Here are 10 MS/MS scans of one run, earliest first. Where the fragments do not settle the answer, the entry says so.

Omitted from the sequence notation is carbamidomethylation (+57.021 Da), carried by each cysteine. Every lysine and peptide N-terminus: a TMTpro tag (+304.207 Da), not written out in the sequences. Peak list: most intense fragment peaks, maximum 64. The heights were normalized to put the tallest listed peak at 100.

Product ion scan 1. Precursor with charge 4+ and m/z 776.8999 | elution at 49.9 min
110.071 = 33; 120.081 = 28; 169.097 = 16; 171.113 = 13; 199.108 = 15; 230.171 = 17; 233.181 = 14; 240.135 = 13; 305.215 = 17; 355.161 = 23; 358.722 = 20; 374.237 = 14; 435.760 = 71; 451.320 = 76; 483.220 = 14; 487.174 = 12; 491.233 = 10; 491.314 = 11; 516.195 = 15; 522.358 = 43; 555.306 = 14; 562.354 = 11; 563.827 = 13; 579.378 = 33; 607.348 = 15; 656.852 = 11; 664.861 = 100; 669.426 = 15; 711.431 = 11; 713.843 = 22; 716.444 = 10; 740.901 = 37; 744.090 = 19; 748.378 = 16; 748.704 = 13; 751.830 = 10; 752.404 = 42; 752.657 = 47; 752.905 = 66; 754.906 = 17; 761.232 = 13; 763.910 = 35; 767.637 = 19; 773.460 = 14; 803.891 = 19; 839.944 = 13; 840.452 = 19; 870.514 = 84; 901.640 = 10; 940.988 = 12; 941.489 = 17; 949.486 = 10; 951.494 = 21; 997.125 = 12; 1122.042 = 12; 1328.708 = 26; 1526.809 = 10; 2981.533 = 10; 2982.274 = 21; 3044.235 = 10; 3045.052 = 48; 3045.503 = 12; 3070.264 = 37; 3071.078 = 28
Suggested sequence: SRPEVSALS[+79.9663]DPTPAADQQPGHQK (confidence 50%); SRPEVS[+79.9663]ALSDPTPAADQQPGHQK (confidence 25%); S[+79.9663]RPEVSALSDPTPAADQQPGHQK (confidence 10%)
These differ only in where the modification sits.
Source protein: Ankyrin repeat domain-containing protein 6 (Ankrd6, Q69ZU8) | Protein positions: 340-362
Interpreted peaks (top candidate): 110.07 imm. H, 169.10 internal PA, 171.11 internal PT-CO, 199.11 internal PT, 240.14 internal PAA, 305.22 cleaved tag, 355.16 internal PAAD, 358.72 y3^2+, 435.76 y5^2+, 451.32 y1, 483.22 internal PAADQ, 555.31 y7-NH3^2+, 562.35 y2-NH3, 579.38 y2, 607.35 b9-H3PO4^2+, 656.85 y9^2+, 664.86 b10-H3PO4^2+, 713.84 b10^2+, 716.44 y3, 740.90 y11^2+, 752.40 precursor-H3PO4^4+, 752.66 precursor-H3PO4^4+ M+1, 752.91 precursor-H3PO4^4+ M+2, 763.91 b12-H3PO4^2+, 773.46 y4, 803.89 b12-H2O^2+, 839.94 y13^2+, 840.45 y13^2+ M+1, 870.51 y5, 940.99 b16-H3PO4^2+, 941.49 b16-H3PO4^2+ M+1, 1328.71 b10-H3PO4, 1526.81 b12-H3PO4

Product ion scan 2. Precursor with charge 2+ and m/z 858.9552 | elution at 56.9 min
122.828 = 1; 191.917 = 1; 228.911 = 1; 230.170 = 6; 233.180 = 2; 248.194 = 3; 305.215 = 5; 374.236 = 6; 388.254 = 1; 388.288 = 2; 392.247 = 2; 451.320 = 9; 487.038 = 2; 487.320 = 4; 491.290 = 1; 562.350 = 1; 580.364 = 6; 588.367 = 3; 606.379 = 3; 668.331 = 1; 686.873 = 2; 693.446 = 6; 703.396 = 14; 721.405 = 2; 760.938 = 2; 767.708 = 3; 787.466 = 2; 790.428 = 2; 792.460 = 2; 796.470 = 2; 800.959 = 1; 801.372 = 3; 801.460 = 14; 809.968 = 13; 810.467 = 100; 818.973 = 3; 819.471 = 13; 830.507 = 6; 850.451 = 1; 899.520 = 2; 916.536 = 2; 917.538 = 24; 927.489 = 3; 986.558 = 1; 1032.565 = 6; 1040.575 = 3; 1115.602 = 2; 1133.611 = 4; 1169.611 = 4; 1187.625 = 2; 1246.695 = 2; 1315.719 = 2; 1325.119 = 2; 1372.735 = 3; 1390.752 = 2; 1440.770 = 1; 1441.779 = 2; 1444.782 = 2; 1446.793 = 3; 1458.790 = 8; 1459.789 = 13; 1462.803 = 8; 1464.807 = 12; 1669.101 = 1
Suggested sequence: S[+79.9663]LTNSHLEK (confidence 75%); SLTNS[+79.9663]HLEK (confidence 10%)
These differ only in where the modification sits.
Source protein: Sodium-coupled neutral amino acid symporter 1 (Slc38a1, Q8K2P7) | Protein positions: 52-60
Interpreted peaks (top candidate): 305.22 cleaved tag, 451.32 y1, 487.32 b2-H3PO4, 562.35 y2-H2O, 580.36 y2, 588.37 b3-H3PO4, 668.33 b3-H2O, 693.45 y3, 809.97 precursor-H3PO4^2+, 830.51 y4, 850.45 precursor-NH3^2+, 899.52 y5-H2O, 917.54 y5, 1115.60 y7-NH3

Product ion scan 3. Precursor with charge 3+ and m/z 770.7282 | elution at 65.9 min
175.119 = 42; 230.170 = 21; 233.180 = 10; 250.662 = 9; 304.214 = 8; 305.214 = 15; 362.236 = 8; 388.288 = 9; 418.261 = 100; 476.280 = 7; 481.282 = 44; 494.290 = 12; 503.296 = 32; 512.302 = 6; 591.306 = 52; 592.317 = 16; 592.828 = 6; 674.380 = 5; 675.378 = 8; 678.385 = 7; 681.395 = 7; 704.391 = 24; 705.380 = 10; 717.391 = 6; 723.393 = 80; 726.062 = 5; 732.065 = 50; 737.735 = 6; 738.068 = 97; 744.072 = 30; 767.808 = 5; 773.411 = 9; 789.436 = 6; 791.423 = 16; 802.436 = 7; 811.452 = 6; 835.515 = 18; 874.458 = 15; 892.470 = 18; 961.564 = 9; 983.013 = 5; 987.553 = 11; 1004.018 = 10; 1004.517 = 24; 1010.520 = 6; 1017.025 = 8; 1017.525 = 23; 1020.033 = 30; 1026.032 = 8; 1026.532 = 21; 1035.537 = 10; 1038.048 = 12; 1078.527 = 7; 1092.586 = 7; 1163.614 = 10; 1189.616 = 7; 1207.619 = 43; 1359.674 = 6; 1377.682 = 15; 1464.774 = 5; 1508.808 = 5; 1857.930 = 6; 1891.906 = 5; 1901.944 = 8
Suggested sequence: GNDLSTISDTS[+79.9663]PMKR (confidence 95%)
Error: +1.9 ppm | Explained intensity: 48% | Cleavages seen: 11 of 14 | Source protein: Voltage-dependent P/Q-type calcium channel subunit alpha-1A (Cacna1a, P97445) | Protein positions: 2061-2075
Interpreted peaks: 175.12 y1, 304.21 y2^2+, 305.21 cleaved tag, 362.24 b1, 418.26 y4^2+, 476.28 b2, 503.30 y6-H3PO4^2+, 591.31 b3, 704.39 b4, 738.07 precursor-H3PO4^3+, 773.41 b5-H2O, 791.42 b5, 811.45 y12-H3PO4^2+, 835.52 y4, 874.46 b6-H2O, 892.47 b6, 987.55 b7-H2O, 1092.59 b8, 1207.62 b9, 1377.68 b11-H3PO4, 1508.81 y11-H3PO4

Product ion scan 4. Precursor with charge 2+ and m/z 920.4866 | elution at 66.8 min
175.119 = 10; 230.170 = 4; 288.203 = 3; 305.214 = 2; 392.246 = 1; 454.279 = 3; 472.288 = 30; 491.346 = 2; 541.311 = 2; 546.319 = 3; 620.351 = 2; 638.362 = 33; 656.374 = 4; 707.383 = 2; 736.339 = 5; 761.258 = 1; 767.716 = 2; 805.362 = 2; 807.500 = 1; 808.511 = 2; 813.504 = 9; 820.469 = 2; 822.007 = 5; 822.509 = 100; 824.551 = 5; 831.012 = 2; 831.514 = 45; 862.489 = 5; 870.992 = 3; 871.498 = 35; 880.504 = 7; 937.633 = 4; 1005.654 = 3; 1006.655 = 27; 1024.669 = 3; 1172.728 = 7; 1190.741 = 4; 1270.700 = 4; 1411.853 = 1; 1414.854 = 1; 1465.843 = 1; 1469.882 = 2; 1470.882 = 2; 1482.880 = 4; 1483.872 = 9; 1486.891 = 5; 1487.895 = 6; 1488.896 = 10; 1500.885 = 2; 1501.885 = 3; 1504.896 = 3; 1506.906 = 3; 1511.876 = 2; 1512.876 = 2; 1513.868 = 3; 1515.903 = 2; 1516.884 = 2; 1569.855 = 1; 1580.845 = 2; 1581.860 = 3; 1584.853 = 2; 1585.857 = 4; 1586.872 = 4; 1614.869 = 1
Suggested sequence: SKLS[+79.9663]PS[+79.9663]PSLR (confidence 98%)
Error: +1.8 ppm | Explained intensity: 36% | Cleavages seen: 7 of 9 | Source protein: Zinc finger CCCH domain-containing protein 13 (Zc3h13, E9Q784) | Protein positions: 204-213
Interpreted peaks: 175.12 y1, 288.20 y2, 305.21 cleaved tag, 392.25 b1, 454.28 y4-H2O, 472.29 y4, 541.31 y5-H3PO4, 638.36 y6-H3PO4, 736.34 y6, 805.36 y7-H3PO4, 824.55 b2, 871.50 precursor-H3PO4^2+, 937.63 b3, 1006.66 b4-H3PO4, 1270.70 b6-H3PO4

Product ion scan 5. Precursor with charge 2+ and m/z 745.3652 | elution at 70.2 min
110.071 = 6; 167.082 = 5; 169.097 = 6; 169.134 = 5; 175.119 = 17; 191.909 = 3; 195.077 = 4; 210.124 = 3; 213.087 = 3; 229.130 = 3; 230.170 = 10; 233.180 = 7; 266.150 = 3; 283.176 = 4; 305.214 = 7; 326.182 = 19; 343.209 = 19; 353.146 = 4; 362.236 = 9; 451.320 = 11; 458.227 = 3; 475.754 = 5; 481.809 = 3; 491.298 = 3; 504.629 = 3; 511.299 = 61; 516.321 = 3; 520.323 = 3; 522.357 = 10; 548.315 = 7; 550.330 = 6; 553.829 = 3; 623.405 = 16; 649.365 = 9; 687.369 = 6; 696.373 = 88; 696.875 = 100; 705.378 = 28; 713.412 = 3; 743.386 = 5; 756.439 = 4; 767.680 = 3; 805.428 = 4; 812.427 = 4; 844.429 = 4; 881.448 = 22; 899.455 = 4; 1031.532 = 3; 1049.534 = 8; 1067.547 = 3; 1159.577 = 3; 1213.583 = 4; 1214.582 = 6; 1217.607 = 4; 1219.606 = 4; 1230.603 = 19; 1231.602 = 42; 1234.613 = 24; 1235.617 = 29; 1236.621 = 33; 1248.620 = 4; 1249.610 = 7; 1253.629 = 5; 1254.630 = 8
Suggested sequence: GWTYS[+79.9663]PAPAR (confidence 99%)
Error: +4.8 ppm | Explained intensity: 51% | Cleavages seen: 7 of 9 | Source protein: Immunoglobulin-like domain-containing receptor 2 (Ildr2, B5TVM2) | Protein positions: 507-516
Interpreted peaks: 175.12 y1, 229.13 y2-NH3, 266.15 internal PAP, 305.21 cleaved tag, 326.18 y3-NH3, 343.21 y3, 362.24 b1, 511.30 y5, 520.32 a2, 548.32 b2, 649.37 b3, 696.37 precursor-H3PO4^2+, 696.88 precursor-H3PO4^2+ M+1, 743.39 y7-H3PO4, 812.43 b4, 844.43 y8-H3PO4, 881.45 b5-H3PO4, 1049.53 b7-H3PO4

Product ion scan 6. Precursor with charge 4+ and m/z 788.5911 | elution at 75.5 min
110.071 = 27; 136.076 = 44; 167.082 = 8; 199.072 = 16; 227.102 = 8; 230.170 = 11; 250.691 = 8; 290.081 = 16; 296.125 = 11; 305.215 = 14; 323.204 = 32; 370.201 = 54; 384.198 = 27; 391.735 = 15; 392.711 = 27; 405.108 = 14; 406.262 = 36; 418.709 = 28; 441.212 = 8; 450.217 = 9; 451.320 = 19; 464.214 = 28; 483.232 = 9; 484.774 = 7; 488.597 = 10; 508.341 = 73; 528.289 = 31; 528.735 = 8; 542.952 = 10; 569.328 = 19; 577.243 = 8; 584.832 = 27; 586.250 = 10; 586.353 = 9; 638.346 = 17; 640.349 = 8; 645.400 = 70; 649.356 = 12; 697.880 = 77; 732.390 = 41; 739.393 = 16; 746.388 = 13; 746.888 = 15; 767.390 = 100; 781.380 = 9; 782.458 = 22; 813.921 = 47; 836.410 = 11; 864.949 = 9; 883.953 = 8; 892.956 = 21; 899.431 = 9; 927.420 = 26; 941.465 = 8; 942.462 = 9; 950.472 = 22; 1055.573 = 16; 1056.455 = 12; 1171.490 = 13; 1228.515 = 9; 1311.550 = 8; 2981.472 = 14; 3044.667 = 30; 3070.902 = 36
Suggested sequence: TYS[+79.9663]ECEDGTYS[+79.9663]PEISWHHGK (confidence 99%)
Error: +0.8 ppm | Explained intensity: 65% | Cleavages seen: 12 of 19
Interpreted peaks: 110.07 imm. H, 136.08 imm. Y, 227.10 internal PE, 290.08 internal EC, 305.22 cleaved tag, 323.20 y3^2+, 391.74 y4^2+, 405.11 internal CED, 406.26 b1, 451.32 y1, 484.77 y5^2+, 508.34 y2, 528.29 y6^2+, 569.33 b2, 584.83 y7^2+, 638.35 b3-H3PO4, 640.35 y8-H2O^2+, 645.40 y3, 649.36 y8^2+, 697.88 y9^2+, 732.39 y10-H3PO4^2+, 767.39 b4-H3PO4, 781.38 y10^2+, 782.46 y4, 813.92 y11-H3PO4^2+, 892.96 y13-H3PO4^2+, 927.42 b5-H3PO4, 950.47 y14-H3PO4^2+, 1055.57 y6, 1056.46 b6-H3PO4, 1171.49 b7-H3PO4, 1228.52 b8-H3PO4

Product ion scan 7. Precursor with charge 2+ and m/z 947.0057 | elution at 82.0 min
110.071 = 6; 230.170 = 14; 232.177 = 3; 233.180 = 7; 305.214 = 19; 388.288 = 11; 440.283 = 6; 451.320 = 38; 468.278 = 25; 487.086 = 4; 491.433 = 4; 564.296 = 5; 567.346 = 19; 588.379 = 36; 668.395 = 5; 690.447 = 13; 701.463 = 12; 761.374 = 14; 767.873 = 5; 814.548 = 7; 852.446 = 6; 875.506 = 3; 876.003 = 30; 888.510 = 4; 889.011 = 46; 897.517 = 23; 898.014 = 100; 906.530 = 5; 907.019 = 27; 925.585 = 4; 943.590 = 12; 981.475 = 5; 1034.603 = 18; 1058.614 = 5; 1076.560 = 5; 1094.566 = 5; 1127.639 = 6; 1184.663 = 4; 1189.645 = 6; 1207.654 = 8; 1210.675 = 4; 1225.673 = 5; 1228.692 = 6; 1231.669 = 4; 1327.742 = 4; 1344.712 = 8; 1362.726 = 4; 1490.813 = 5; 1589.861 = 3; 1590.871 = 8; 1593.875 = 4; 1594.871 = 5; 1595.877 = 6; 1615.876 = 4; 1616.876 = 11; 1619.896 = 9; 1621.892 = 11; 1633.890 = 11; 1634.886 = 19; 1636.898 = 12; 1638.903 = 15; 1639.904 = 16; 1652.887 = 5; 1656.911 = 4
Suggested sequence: YVTS[+79.9663]DELLHK (confidence 99%)
Error: +1.4 ppm | Explained intensity: 44% | Cleavages seen: 9 of 9 | Source protein: Prickle-like protein 2 (Prickle2, Q80Y24) | Protein positions: 804-813
Interpreted peaks: 110.07 imm. H, 305.21 cleaved tag, 440.28 a1, 451.32 y1, 468.28 b1, 567.35 b2, 588.38 y2, 668.40 b3, 701.46 y3, 814.55 y4, 852.45 b5-H3PO4, 898.01 precursor-H3PO4^2+, 925.59 y5-H2O, 943.59 y5, 1058.61 y6, 1094.57 b7-H3PO4, 1127.64 y7-H3PO4, 1207.65 b8-H3PO4, 1228.69 y8-H3PO4, 1344.71 b9-H3PO4

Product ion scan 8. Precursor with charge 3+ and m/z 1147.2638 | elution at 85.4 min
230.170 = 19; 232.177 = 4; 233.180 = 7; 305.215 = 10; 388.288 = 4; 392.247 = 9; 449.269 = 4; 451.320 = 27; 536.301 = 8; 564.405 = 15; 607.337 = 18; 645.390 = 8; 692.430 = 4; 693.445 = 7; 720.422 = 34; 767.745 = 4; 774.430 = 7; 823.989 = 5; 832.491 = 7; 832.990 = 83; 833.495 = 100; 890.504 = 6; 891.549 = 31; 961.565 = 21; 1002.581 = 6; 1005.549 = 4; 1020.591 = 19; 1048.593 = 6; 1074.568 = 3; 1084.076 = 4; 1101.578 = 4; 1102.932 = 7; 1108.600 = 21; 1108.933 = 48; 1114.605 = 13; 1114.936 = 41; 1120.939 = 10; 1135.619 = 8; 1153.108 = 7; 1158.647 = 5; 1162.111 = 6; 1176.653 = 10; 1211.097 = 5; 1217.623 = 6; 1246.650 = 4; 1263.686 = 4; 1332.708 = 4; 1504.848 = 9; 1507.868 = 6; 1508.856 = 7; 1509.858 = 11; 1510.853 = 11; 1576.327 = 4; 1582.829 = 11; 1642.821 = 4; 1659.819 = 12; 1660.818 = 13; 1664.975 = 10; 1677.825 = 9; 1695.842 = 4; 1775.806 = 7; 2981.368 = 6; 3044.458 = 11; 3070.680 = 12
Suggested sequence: SGSALLQSQSS[+79.9663]TEDPKDEPTELK (confidence 90%)
Error: +3.1 ppm | Explained intensity: 65% | Cleavages seen: 18 of 22 | Source protein: E3 ubiquitin-protein ligase BRE1A (Rnf20, Q5DTM8) | Protein positions: 515-537
Interpreted peaks: 305.22 cleaved tag, 392.25 b1, 449.27 b2, 451.32 y1, 536.30 b3, 564.41 y2, 607.34 b4, 645.39 internal DPK, 692.43 a5, 693.45 y3, 720.42 b5, 774.43 internal EDPK, 823.99 y9-H2O^2+, 832.99 y9^2+, 833.50 y9^2+ M+1, 890.50 y10^2+, 891.55 y5, 961.57 b7, 1002.58 y6-H2O, 1005.55 y12^2+, 1020.59 y6, 1048.59 b8, 1114.61 precursor-H3PO4^3+, 1114.94 precursor-H3PO4^3+ M+1, 1135.62 y7, 1158.65 b9-H2O, 1176.65 b9, 1263.69 b10, 1332.71 b11-H3PO4, 1664.98 y9, 1677.83 b14-H3PO4, 1775.81 b14

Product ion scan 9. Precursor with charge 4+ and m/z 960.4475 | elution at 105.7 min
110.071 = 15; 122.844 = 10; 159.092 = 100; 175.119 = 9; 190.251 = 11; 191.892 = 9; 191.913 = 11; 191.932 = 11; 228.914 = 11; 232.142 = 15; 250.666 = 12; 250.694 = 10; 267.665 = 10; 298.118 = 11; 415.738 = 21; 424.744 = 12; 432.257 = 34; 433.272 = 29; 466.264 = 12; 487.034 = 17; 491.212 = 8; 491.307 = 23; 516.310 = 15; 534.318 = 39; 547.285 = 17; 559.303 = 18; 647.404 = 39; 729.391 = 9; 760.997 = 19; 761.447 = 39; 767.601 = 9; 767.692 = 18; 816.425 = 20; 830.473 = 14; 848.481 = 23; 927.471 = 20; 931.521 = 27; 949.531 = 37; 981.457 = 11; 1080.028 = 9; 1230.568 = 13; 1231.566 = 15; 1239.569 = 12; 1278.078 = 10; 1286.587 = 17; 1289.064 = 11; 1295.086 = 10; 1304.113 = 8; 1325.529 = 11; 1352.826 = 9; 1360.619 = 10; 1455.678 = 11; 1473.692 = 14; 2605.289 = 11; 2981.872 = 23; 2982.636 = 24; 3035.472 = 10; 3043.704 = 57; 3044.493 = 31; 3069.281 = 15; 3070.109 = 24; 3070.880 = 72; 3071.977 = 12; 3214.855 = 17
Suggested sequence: QTLNSTWQGTDLMHNHVLADDDQSS[+79.9663]LDSLGR (confidence 85%); QTLNSTWQGTDLMHNHVLADDDQS[+79.9663]SLDSLGR (confidence 10%)
These differ only in where the modification sits.
Error: +0.5 ppm | Explained intensity: 41% | Cleavages seen: 10 of 30 | Source protein: Rho guanine nucleotide exchange factor 7 (Arhgef7, Q9ES28) | Protein positions: 707-737
Interpreted peaks (top candidate): 110.07 imm. H, 159.09 imm. W, 175.12 y1, 232.14 y2, 432.26 y4, 433.27 b1, 516.31 b2-H2O, 534.32 b2, 547.29 y5, 647.40 b3, 729.39 y7-H3PO4, 761.45 b4, 816.43 y8-H3PO4, 830.47 b5-H2O, 848.48 b5, 931.52 b6-H2O, 949.53 b6, 1239.57 y23-H3PO4^2+, 1473.69 y14-H3PO4

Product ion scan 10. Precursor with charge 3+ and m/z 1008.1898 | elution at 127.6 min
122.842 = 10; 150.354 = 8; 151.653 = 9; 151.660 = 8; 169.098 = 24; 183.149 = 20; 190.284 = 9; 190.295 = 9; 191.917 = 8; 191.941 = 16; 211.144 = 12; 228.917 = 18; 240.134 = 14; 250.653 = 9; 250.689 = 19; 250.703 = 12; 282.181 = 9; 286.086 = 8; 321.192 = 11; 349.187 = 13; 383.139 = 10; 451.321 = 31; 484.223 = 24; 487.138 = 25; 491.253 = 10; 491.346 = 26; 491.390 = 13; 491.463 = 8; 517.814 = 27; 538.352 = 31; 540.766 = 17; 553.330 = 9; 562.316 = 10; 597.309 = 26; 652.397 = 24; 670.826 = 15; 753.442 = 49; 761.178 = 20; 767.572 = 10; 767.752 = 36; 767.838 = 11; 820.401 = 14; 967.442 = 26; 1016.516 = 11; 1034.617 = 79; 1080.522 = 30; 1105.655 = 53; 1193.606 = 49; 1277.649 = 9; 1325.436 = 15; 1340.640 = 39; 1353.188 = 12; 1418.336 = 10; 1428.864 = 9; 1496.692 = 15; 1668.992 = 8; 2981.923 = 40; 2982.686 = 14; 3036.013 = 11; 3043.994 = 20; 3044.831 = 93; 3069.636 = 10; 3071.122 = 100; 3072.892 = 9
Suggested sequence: EQEEM[+15.9949]LLM[+15.9949]SS[+79.9663]PLIAPAITNSK (confidence 90%); EQEEM[+15.9949]LLM[+15.9949]S[+79.9663]SPLIAPAITNSK (confidence 5%)
These differ only in where the modification sits.
Error: +5.8 ppm | Explained intensity: 38% | Cleavages seen: 13 of 20 | Source protein: G protein-activated inward rectifier potassium channel 1 (Kcnj3, P63250) | Protein positions: 360-380
Interpreted peaks (top candidate): 240.13 internal APA, 282.18 internal IAP, 451.32 y1, 517.81 y7^2+, 538.35 y2, 553.33 y8^2+, 562.32 b2, 652.40 y3, 753.44 y4, 820.40 b4, 967.44 b5, 1034.62 y7, 1080.52 b6, 1105.66 y8, 1193.61 b7, 1340.64 b8, 1428.86 y11, 1496.69 b10-H3PO4

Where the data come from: The sample originates from Mus musculus. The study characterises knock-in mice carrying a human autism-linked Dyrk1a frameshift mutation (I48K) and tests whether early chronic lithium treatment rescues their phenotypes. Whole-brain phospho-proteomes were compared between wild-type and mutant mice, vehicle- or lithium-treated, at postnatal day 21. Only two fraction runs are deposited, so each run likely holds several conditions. Sample details: material: whole brain; time: postnatal day 21; extract: phosphopeptide immunoaffinity enrichment. Proteolysis was carried out with trypsin. For these measurements the instrument was Orbitrap Fusion and fragmentation was done by HCD.